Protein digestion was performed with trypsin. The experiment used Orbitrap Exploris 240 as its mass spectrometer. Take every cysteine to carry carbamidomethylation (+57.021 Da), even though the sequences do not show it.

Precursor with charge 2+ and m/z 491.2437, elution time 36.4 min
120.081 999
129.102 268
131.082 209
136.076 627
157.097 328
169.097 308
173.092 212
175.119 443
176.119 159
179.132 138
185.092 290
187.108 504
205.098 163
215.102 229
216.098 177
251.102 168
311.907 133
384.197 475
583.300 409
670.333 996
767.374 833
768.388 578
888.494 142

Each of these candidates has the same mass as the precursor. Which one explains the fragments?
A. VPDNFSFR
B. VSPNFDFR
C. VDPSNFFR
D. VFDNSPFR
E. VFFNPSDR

It is C, VDPSNFFR.

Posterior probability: 95%
Fragment annotation:
  120.081 imm. F
  670.333 y5
  767.374 y6
  187.108 a2
  384.197 y6++
  175.119 y1
  583.300 y4
  157.097 PS-CO internal
  185.092 PS internal
  215.102 b2